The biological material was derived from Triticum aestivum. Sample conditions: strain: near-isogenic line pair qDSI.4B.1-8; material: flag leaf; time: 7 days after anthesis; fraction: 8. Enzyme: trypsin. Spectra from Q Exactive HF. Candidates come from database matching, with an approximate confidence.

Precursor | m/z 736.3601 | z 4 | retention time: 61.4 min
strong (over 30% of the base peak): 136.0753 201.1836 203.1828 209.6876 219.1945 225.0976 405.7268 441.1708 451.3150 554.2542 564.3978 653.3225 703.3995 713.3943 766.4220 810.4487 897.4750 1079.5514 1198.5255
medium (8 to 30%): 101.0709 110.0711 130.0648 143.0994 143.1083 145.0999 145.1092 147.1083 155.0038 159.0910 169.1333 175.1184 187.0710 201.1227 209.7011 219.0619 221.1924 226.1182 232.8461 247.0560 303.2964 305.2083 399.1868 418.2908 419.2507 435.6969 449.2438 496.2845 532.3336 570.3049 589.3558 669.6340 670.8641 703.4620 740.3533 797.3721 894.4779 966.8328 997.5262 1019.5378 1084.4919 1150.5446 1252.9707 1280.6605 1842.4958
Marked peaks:
810.4487  y4
451.3150  y1
554.2542  b5
564.3978  y2
713.3943  y3
225.0976  b2
653.3225  b6
405.7268  y4++
897.4750  y5
1198.5255  b12
441.1708  b4
740.3533  b7
110.0711  imm(H)
797.3721  b8
1084.4919  b11
399.1868  b8++
305.2083  cleaved tag
449.2438  y5++
Candidates:
- SHSEIVSGTGENIGEVTSGGFSPC(mmts)LK(itraq8) (confident, 99%)
Modifications: methylthio (MMTS) blocking on C24 and an iTRAQ 8-plex tag on K26
Formula: C117[13C]7H200N33[15N]O44S2
Precursor mass error: +0.3 ppm
Explained intensity: 41%
Bond coverage: 13 of 25
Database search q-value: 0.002